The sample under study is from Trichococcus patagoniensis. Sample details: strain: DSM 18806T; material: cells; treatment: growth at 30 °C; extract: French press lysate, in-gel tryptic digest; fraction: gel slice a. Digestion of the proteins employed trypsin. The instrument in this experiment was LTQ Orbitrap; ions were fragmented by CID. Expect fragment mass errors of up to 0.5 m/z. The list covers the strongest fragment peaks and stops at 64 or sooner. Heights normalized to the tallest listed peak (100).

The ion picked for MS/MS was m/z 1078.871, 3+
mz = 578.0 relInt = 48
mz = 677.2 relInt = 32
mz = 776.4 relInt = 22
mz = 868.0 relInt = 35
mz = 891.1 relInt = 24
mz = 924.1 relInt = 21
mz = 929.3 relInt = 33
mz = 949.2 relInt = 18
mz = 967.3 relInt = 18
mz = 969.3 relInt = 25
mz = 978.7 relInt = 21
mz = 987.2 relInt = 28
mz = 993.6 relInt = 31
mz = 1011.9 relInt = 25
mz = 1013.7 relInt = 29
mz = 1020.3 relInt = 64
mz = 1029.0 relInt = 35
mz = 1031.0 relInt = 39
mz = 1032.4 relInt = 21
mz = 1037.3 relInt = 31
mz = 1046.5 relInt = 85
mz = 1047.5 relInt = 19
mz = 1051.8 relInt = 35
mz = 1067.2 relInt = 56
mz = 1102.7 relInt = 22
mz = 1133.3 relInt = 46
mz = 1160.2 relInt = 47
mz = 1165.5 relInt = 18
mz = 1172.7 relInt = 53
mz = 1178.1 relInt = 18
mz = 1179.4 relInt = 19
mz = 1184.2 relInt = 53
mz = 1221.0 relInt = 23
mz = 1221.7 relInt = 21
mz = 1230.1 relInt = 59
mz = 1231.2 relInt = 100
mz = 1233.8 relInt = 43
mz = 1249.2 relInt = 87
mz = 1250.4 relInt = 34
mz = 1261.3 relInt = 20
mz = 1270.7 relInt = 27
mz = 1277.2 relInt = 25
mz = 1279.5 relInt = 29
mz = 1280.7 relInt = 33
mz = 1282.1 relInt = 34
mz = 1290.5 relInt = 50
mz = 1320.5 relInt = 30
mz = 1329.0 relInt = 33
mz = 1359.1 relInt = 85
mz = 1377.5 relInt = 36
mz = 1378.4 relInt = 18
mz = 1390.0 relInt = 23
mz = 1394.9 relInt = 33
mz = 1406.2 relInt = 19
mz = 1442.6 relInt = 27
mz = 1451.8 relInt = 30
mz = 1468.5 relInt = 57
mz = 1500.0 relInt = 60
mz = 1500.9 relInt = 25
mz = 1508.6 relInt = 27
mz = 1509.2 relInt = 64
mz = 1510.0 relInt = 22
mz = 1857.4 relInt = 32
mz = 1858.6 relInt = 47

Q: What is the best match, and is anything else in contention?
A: EFQLHNVYFAKPEEIQQLEDVVMNDAK
Reliability: 99%
Not ruled out: -

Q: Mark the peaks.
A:
578.0,y5
677.2,y6
929.3,y16++
978.7,b16-NH3++ or b16-H2O++
987.2,b16++
993.6,y17++
1020.3,y9
1029.0,y18++
1051.8,b17++
1102.7,y19++
1133.3,y10
1172.7,b19++
1184.2,y20++
1221.0,b20-H2O++
1230.1,b20++
1233.8,y21++
1261.3,y11
1270.7,b21-H2O++
1279.5,b21++
1290.5,y22++
1329.0,b22++
1359.1,y23++
1377.5,b11
1378.4,b11 M+1
1394.9,b23++
1442.6,b24-H2O++
1451.8,b24++
1509.2,b25++

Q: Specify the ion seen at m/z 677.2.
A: Ion y6 is the peak at m/z 677.2: the last 6 residues (VMNDAK), charge 1+.

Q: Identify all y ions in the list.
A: y5, y6, y9, y10, y11, y16, y17, y18, y19, y20, y21, y22 and y23.

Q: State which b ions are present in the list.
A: b11, b16, b17, b19, b20, b21, b22, b23, b24 and b25.

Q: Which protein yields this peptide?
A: Aldehyde-alcohol dehydrogenase (C8U37_1337, A0A2T5I843), residues 277 to 303.